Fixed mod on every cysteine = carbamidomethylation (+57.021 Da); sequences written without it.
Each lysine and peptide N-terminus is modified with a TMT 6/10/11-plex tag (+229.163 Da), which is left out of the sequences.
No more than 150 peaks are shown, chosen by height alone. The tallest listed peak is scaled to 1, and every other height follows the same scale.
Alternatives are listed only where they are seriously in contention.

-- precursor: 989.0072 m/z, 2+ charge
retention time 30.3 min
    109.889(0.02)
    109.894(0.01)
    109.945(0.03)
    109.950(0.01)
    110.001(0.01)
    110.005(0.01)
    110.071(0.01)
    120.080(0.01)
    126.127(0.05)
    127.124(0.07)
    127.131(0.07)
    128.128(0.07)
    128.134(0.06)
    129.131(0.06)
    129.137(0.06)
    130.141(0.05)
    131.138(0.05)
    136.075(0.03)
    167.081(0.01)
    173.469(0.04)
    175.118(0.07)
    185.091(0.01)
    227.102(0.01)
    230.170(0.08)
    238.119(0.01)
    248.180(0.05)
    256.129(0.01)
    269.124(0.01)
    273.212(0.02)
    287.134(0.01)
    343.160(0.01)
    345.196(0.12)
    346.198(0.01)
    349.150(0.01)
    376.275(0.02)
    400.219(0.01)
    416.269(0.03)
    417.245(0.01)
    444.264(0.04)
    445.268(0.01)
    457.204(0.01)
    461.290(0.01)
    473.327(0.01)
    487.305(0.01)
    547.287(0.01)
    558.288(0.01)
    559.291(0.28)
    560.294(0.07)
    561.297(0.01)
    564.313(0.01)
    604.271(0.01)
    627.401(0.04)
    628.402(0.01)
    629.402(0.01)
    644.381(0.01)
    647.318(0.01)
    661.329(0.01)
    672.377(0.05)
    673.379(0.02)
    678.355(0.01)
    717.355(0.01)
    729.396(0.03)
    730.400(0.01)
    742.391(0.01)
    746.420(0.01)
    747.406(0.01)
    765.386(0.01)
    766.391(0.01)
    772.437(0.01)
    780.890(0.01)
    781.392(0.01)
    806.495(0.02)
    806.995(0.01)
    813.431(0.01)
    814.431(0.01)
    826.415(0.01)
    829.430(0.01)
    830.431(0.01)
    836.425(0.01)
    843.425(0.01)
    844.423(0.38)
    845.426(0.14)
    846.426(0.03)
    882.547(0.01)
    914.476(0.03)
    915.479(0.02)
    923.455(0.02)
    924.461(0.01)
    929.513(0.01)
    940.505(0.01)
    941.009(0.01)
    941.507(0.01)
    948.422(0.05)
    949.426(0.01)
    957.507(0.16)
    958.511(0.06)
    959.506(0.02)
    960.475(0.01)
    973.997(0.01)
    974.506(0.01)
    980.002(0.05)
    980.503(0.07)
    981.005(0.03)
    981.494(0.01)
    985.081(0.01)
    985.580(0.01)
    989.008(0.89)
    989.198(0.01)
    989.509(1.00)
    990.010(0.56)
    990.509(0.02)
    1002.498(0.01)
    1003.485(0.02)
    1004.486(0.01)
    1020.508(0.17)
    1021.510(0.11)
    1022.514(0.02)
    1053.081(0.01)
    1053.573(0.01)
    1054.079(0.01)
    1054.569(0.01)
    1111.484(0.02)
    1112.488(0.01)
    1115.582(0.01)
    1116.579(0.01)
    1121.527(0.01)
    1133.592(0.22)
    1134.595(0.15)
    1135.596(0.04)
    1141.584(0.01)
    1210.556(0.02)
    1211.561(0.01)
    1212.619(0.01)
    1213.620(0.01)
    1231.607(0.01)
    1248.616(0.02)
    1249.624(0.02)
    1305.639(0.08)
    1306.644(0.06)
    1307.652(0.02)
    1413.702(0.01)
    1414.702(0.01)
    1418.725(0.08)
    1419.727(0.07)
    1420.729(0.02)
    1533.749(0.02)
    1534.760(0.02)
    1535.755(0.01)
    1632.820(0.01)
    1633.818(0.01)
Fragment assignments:
y1 +R: 175.12
y3 +LE: 417.25
y4 +F: 564.31
y5 +N: 678.36
y6 +S: 765.39
y7 +A: 836.43
y8 +S: 923.46
y9 +P: 1020.51
y10 +I: 1133.59
y11 +D: 1248.62
y12 +G: 1305.64
y13 +I: 1418.73
y14 +D: 1533.75
y15 +V: 1632.82
b1 +D: 345.20
b2 +V: 444.26
b3 +D: 559.29
b4 +I: 672.38
b5 +G: 729.40
b6 +D: 844.42
b7 +I: 957.51
b9 +PS: 1141.58
b10 +A: 1212.62
b12 +SN: 1413.70
y2-NH3: 287.13
y3-NH3: 400.22
y4-NH3: 547.29
y5-NH3: 661.33
y9-H2O: 1002.50
y9-NH3: 1003.49
y10-H2O: 1115.58
b6-H2O: 826.42
a2: 416.27
a4: 644.38
a7: 929.51
parent-H2O 2+: 980.00
parent-NH3 2+: 980.50
parent 2+: 989.01
internal PS-H2O: 167.08
internal PS: 185.09
internal PSA-H2O: 238.12
internal PSA: 256.13
internal PSAS: 343.16
internal SNF: 349.15
internal PSASN: 457.20
internal PSASNF: 604.27
immonium F: 120.08
tag ion: 230.17
reporter ion: 126.13
reporter ion: 127.12
reporter ion: 127.13
reporter ion: 128.13
reporter ion: 128.13
reporter ion: 129.13
reporter ion: 129.14
reporter ion: 130.14
reporter ion: 131.14
b1 13C: 346.20
b2 13C: 445.27
b3 13C: 560.29
b3 13C2: 561.30
b4 13C: 673.38
b5 13C: 730.40
y6 13C: 766.39
b6 13C: 845.43
b6 13C2: 846.43
y8 13C: 924.46
b7 13C: 958.51
b7 13C2: 959.51
parent-NH3 2+ 13C: 981.01
parent 2+ 13C: 989.51
parent 2+ 13C2: 990.01
parent 2+ 13C3: 990.51
y9-NH3 13C: 1004.49
y9 13C: 1021.51
y9 13C2: 1022.51
y10-H2O 13C: 1116.58
y10 13C: 1134.60
y10 13C2: 1135.60
b10 13C: 1213.62
y11 13C: 1249.62
y12 13C: 1306.64
y12 13C2: 1307.65
b12 13C: 1414.70
y13 13C: 1419.73
y13 13C2: 1420.73
y14 13C: 1534.76
y14 13C2: 1535.76
y15 13C: 1633.82
Peptide: DVDIGDIPSASNFLER
Chance of being right: 99%
Calculated mass: 1976.0054 Da; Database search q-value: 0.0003; Protein's organism: Chaetomium thermophilum; Measured neutral mass: 1976.000 Da

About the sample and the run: Organism of origin: Thermochaetoides thermophila. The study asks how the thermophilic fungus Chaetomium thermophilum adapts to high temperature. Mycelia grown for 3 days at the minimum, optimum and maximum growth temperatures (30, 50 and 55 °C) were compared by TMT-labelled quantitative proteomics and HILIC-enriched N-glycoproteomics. Experimental condition: strain: CGMCC 3.17990; material: mycelium; medium: CCM medium; time: 3 days growth; temperature: 30, 50 and 55 °C mixed in one TMT set; fraction: 11. Digest: trypsin. Acquisition: HCD on Q Exactive Plus.